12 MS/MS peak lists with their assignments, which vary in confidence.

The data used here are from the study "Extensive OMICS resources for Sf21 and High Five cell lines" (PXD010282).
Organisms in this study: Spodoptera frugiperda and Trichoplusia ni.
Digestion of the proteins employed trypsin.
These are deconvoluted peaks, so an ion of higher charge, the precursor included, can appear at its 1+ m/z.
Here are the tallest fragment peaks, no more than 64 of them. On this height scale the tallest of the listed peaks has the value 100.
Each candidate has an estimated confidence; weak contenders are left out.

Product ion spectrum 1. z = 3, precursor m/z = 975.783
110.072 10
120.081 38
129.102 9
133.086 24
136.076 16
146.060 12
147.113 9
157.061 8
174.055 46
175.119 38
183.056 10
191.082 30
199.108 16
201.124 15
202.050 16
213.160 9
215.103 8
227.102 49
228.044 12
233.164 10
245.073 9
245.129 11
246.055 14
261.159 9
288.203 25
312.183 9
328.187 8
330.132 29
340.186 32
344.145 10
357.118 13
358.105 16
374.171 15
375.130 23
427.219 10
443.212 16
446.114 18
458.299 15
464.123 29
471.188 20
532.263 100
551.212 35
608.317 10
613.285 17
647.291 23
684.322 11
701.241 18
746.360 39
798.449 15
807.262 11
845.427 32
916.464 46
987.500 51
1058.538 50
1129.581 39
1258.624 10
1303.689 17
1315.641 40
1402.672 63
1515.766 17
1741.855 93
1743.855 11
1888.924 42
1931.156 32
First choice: not identified
Neutral mass: 2924.327 Da

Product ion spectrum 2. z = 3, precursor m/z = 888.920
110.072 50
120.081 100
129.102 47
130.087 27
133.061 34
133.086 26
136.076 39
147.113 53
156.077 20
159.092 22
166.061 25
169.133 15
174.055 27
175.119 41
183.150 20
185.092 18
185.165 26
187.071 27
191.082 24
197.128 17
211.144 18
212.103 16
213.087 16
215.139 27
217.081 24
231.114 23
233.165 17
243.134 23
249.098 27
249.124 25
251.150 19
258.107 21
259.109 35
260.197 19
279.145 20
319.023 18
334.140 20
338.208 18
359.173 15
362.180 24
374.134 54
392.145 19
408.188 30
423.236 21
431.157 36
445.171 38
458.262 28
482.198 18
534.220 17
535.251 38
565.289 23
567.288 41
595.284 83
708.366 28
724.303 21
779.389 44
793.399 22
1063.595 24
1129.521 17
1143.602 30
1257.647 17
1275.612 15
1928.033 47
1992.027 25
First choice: unassigned
Neutral mass: 2663.738 Da

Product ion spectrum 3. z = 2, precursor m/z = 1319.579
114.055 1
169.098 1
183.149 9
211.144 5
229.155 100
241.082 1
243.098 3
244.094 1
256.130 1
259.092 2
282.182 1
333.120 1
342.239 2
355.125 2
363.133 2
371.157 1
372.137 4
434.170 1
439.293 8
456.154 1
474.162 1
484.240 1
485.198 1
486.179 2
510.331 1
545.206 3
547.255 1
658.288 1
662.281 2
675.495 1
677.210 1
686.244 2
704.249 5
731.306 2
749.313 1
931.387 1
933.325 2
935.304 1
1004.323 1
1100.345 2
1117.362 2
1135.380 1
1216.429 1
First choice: no peptide assigned
Neutral mass: 2637.143 Da

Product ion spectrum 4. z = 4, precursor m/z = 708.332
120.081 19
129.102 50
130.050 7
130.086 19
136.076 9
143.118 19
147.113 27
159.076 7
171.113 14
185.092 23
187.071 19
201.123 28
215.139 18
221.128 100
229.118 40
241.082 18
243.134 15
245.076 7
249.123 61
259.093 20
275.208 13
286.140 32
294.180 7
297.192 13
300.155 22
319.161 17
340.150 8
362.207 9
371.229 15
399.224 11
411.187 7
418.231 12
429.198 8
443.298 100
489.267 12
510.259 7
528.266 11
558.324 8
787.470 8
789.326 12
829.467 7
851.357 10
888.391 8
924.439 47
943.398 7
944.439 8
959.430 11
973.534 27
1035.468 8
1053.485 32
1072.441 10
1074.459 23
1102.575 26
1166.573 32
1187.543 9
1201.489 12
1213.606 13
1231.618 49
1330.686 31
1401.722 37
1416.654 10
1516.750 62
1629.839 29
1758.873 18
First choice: VEGLENGDEEELDAVEEGETKDPAKK (prob. 99%)
Neutral mass: 2829.299 Da
Ions assigned: y1-H2O = 129.10, y1-NH3 = 130.09, int. GL-CO = 143.12, y1 = 147.11, int. EG-CO = 159.08, int. GL = 171.11, int. EG = 187.07, a2 = 201.12, int. LE-CO = 215.14, b2 = 229.12, int. EE-H2O = 241.08, int. LE = 243.13, int. DE = 245.08, int. EE = 259.09, y2 = 275.21, b3 = 286.14, int. PAK = 297.19, int. EGL = 300.16, a4 = 371.23, b4 = 399.22, int. EGLE = 429.20, y4 = 443.30, b5-H2O = 510.26, b5 = 528.27, y5 = 558.32, y7 = 787.47, b9 = 943.40, y9 = 973.53, b10 = 1072.44, y10 = 1102.58, b11 = 1201.49, y11-H2O = 1213.61, y11 = 1231.62, y12 = 1330.69, y13 = 1401.72, y14 = 1516.75, y15 = 1629.84, y16 = 1758.87

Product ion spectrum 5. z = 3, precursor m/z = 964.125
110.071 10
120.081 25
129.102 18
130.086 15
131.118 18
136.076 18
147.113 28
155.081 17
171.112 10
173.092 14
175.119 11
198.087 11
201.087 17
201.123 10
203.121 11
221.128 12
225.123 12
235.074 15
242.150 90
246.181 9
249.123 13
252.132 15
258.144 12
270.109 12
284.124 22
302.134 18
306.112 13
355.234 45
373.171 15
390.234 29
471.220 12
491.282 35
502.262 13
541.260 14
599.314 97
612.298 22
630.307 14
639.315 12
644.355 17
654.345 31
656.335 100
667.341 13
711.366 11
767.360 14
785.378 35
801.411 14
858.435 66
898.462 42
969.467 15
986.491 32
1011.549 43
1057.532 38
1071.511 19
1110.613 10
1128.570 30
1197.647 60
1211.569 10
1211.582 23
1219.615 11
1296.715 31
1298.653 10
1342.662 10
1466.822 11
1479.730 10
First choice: LQILC(cam)EADAGASVAESM(ox)AAQGFYTGSVK (prob. 90%)
Neutral mass: 2889.353 Da
Ions assigned: F immonium = 120.08, y1-H2O = 129.10, y1-NH3 = 130.09, Y immonium = 136.08, y1 = 147.11, b2-NH3 = 225.12, b2 = 242.15, y2 = 246.18, int. ASV = 258.14, int. SM(ox)A = 306.11, b3 = 355.23, y4 = 390.23, y5 = 491.28, y6 = 654.35, y7 = 801.41, y8 = 858.44, y9-NH3 = 969.47, y9 = 986.49, y10 = 1057.53, b10 = 1071.51, y11 = 1128.57, b12-H2O = 1211.57

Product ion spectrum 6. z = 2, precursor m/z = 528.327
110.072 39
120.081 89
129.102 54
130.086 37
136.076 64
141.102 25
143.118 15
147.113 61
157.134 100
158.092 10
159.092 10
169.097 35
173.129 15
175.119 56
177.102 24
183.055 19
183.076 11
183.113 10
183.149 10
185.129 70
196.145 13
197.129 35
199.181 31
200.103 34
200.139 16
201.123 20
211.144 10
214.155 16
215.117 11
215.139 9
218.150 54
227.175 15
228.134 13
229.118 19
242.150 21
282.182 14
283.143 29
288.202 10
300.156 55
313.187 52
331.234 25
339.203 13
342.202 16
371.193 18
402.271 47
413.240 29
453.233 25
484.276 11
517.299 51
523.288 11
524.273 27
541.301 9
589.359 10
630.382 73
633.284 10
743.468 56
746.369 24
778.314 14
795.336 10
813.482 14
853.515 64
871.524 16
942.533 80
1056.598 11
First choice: none found
Neutral mass: 1054.639 Da

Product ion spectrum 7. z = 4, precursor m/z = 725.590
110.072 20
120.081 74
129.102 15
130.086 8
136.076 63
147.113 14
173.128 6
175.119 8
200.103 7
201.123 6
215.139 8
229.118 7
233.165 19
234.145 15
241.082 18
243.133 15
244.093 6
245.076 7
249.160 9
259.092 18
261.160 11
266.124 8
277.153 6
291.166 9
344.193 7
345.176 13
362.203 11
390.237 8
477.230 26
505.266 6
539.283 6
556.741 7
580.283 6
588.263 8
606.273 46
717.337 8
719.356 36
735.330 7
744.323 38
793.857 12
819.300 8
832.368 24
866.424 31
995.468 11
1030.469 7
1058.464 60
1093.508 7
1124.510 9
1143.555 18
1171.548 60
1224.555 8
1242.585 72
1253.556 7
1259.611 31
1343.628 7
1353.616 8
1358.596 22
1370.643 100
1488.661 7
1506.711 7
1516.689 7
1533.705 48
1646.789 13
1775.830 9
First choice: NSQHLHDPEIAQYLEEEFIEDQSK (prob. 99%)
Neutral mass: 2898.331 Da
Ions assigned: H immonium = 110.07, F immonium = 120.08, y1-H2O = 129.10, y1-NH3 = 130.09, Y immonium = 136.08, y1 = 147.11, int. AQ = 200.10, int. EI-CO = 215.14, int. FI-CO = 233.17, y2 = 234.15, int. EE-H2O = 241.08, int. EI = 243.13, int. DQ = 244.09, int. ED = 245.08, int. YL-CO = 249.16, int. EE = 259.09, int. FI = 261.16, int. QH = 266.12, int. YL = 277.15, y3-H2O = 344.19, y3-NH3 = 345.18, y3 = 362.20, y4 = 477.23, int. PEIAQ = 539.28, b5 = 580.28, y5-H2O = 588.26, y5 = 606.27, b6 = 717.34, y6 = 719.36, b7 = 832.37, y7 = 866.42, y8 = 995.47, a9 = 1030.47, b9 = 1058.46, y9 = 1124.51, a10 = 1143.56, b10 = 1171.55, b11 = 1242.59, y10 = 1253.56, b12-NH3 = 1353.62, b12 = 1370.64, b13-NH3 = 1516.69, b13 = 1533.71, b14 = 1646.79, b15 = 1775.83

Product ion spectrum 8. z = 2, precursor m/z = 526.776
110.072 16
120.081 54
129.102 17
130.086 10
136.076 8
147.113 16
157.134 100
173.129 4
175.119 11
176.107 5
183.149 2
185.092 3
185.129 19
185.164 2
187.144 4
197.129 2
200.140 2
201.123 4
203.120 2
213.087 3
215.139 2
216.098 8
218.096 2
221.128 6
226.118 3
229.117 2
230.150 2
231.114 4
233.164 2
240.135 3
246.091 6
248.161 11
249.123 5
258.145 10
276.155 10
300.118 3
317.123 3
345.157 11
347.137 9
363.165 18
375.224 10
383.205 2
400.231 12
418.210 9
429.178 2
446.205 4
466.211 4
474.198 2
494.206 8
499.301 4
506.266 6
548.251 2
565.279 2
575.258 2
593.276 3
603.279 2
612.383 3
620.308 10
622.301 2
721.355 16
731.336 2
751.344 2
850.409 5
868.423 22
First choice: AIFTNMVEK (prob. 99%)
Neutral mass: 1051.537 Da
Ions assigned: F immonium = 120.08, y1-H2O = 129.10, y1-NH3 = 130.09, y1 = 147.11, a2 = 157.13, b2 = 185.13, int. VE-CO = 201.12, int. MV-CO = 203.12, int. TN = 216.10, int. NM-CO = 218.10, int. FT-CO = 221.13, int. VE = 229.12, int. MV = 231.11, int. NM = 246.09, int. FT = 249.12, y2-H2O = 258.15, y2 = 276.16, int. NMV = 345.16, int. TNM = 347.14, int. FTN = 363.17, y3 = 375.22, int. TNMV = 446.21, int. NMVE = 474.20, int. FTNM = 494.21, y4 = 506.27, y5-NH3 = 603.28, y5 = 620.31, y6 = 721.36, y7-H2O = 850.41, y7 = 868.42

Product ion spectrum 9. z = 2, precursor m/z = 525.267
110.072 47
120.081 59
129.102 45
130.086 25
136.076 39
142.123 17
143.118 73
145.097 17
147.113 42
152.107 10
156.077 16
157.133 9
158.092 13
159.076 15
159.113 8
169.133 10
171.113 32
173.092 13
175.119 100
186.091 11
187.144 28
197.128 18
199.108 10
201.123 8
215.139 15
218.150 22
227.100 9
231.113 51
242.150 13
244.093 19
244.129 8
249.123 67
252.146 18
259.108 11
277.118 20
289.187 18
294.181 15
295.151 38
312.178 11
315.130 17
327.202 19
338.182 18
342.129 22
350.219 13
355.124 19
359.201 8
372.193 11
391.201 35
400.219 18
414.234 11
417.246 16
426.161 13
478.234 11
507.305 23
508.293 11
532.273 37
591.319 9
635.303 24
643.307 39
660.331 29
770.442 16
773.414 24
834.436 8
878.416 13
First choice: EFLQDQAAK (prob. 99%)
Neutral mass: 1048.519 Da
Ions assigned: F immonium = 120.08, y1-H2O = 129.10, y1-NH3 = 130.09, y1 = 147.11, y2-NH3 = 201.12, y2 = 218.15, a2 = 249.12, b2-H2O = 259.11, b2 = 277.12, y3 = 289.19, int. DQA = 315.13, b3-H2O = 372.19, y4-NH3 = 400.22, y4 = 417.25, y5 = 532.27, y6-NH3 = 643.31, y6 = 660.33, y7 = 773.41

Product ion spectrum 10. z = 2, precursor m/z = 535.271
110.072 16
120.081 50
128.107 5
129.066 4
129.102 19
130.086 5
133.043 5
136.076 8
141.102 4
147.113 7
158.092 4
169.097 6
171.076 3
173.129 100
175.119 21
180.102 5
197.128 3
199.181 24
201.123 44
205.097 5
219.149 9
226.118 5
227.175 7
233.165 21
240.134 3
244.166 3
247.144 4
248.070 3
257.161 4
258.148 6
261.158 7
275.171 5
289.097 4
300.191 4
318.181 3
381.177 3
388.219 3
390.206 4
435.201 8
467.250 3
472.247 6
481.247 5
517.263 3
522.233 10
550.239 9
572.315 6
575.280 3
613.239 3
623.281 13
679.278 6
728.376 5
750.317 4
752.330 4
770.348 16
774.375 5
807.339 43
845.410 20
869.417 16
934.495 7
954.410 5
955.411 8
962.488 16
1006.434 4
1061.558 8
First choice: TVVFTSC(cam)QK (prob. 99%)
Neutral mass: 1068.527 Da
Ions assigned: F immonium = 120.08, y1-H2O = 129.10, y1-NH3 = 130.09, C(cam) immonium = 133.04, y1 = 147.11, a2 = 173.13, b2 = 201.12, int. VF-CO = 219.15, int. VF = 247.14, int. SC(cam) = 248.07, y2-H2O = 257.16, y2-NH3 = 258.15, y2 = 275.17, int. C(cam)Q = 289.10, b3 = 300.19, y3 = 435.20, y4 = 522.23, y5 = 623.28, y6 = 770.35, y7 = 869.42

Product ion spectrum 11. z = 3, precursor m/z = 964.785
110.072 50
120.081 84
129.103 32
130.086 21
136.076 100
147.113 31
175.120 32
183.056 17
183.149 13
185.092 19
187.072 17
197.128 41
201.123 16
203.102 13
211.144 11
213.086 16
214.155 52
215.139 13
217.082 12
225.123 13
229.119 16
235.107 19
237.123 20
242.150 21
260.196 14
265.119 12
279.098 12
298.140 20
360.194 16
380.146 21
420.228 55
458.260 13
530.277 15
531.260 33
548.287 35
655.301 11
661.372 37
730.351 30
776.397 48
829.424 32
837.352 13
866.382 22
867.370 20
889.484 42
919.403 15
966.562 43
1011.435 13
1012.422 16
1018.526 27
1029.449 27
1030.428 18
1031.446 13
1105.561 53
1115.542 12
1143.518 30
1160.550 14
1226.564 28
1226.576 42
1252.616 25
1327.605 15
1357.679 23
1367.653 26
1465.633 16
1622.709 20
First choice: QLGEMSHTYLTTYDFSELDIQC(cam)LK (prob. 99%)
Neutral mass: 2891.333 Da
Ions assigned: H immonium = 110.07, F immonium = 120.08, y1-H2O = 129.10, y1-NH3 = 130.09, Y immonium = 136.08, y1 = 147.11, int. TT-H2O = 185.09, int. GE = 187.07, int. LT-H2O = 197.13, int. LD-CO = 201.12, int. TT = 203.10, a2 = 214.16, int. LT = 215.14, int. SE = 217.08, b2-NH3 = 225.12, int. LD = 229.12, int. FS = 235.11, int. TY-CO = 237.12, b2 = 242.15, y2 = 260.20, int. TY = 265.12, int. YD = 279.10, int. TYD = 380.15, y3 = 420.23, y4-H2O = 530.28, y4-NH3 = 531.26, y4 = 548.29, y5 = 661.37, y6 = 776.40, b8-H2O = 866.38, b8-NH3 = 867.37, y7 = 889.48, y8 = 1018.53, b9-H2O = 1029.45, b9-NH3 = 1030.43, y9 = 1105.56, b10-NH3 = 1143.52, b10 = 1160.55, y10 = 1252.62, y11 = 1367.65, b14-H2O = 1622.71

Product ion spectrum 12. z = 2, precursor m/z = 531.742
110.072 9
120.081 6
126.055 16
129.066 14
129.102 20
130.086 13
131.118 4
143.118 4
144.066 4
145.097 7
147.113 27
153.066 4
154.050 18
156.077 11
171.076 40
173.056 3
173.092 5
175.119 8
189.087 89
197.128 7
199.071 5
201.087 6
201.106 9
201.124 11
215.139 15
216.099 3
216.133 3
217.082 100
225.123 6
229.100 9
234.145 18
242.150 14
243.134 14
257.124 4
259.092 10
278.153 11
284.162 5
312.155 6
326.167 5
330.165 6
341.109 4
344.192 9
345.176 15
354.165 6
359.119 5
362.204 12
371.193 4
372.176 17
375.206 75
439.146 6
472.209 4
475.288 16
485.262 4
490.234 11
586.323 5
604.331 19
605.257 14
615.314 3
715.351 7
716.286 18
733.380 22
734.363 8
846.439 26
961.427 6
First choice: TDIQDDPMK (prob. 99%)
Neutral mass: 1061.469 Da
Ions assigned: y1-H2O = 129.10, y1-NH3 = 130.09, y1 = 147.11, a2 = 189.09, b2-H2O = 199.07, int. PM-CO = 201.11, b2 = 217.08, int. PM = 229.10, int. IQ = 242.15, y2 = 278.15, b3-H2O = 312.16, b3 = 330.17, int. QDD = 359.12, y3 = 375.21, y8-H2O 2+ = 472.21, y4 = 490.23, y5 = 605.26, y6-NH3 = 716.29, y8 = 961.43